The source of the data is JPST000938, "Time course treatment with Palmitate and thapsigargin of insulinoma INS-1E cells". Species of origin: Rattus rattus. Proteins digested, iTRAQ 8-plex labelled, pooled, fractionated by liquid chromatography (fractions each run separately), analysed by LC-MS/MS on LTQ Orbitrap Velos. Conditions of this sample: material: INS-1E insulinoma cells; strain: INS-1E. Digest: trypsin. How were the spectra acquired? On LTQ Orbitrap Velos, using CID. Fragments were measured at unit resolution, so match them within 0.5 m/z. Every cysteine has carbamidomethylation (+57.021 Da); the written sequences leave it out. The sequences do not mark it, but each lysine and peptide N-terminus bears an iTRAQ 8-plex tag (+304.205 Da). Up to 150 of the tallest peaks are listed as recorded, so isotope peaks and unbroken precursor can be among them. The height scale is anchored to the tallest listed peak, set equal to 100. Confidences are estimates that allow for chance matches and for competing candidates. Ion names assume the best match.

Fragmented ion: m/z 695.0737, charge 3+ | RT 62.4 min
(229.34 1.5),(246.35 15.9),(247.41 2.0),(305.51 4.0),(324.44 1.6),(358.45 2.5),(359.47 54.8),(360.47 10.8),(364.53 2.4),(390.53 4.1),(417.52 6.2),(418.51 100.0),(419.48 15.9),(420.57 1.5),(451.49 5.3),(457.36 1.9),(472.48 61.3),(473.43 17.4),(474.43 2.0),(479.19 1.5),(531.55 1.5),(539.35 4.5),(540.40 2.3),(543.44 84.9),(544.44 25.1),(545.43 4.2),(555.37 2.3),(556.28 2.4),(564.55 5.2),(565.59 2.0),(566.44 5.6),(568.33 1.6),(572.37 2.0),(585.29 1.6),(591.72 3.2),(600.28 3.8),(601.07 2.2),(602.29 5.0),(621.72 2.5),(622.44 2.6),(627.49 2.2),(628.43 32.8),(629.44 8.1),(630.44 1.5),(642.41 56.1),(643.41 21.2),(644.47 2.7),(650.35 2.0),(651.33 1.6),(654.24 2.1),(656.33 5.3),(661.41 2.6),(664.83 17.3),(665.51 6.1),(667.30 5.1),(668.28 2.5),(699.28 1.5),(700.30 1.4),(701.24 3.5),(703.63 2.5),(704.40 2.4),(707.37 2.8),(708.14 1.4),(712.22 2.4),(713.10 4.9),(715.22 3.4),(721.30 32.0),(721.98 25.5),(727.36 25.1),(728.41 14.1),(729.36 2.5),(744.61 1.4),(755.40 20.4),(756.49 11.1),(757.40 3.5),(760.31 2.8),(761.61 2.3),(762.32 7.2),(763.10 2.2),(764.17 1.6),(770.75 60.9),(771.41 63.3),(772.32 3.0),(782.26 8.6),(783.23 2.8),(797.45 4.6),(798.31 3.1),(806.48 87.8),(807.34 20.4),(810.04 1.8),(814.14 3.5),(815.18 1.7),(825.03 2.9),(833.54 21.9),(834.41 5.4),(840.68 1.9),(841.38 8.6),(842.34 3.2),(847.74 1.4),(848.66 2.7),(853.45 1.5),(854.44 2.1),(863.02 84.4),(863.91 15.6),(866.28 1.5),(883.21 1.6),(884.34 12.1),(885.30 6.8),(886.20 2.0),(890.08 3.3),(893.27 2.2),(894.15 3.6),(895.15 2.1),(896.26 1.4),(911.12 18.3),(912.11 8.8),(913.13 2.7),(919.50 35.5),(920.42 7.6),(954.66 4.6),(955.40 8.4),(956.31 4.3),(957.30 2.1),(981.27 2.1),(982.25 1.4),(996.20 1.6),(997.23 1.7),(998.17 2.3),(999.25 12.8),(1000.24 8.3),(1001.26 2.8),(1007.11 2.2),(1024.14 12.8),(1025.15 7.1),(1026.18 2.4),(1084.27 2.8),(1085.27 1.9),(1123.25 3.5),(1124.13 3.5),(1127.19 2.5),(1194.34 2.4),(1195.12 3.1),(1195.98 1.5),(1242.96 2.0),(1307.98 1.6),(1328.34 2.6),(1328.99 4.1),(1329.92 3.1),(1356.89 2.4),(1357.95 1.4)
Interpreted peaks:
y2+: 246.35
y3+: 359.47
y4+: 472.48
y5+: 543.44
y6+: 642.41
y7+: 755.40
y12+: 1356.89
y15++: 833.54
b1+: 418.51
b3+: 628.43
b4+: 727.36
b5+: 841.38
b9++: 664.83
b10++: 721.30
b11++: 771.41
b12++: 806.48
b13++: 863.02
b14++: 919.50
b15++: 955.40
y3+ iso1: 360.47
b1+ iso1: 419.48
y4+ iso1: 473.43
y5+ iso1: 544.44
b3+ iso1: 629.44
y6+ iso1: 643.41
y7+ iso1: 756.49
b5+ iso1: 842.34
y12+ iso1: 1357.95
Assignment: LPIVNDQDELVAIIAR
P(correct): 99%
Modifications: only the fixed ones; Chemical formula: C86[13C]7H159N24[15N]O28; Bonds covered: 11 of 15; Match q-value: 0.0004; From protein: Inosine-5'-monophosphate dehydrogenase 1 (Impdh1, D3ZLZ7); Measured neutral mass: 2082.199 Da; Stretches of unproven order: P2-I3, D6-E9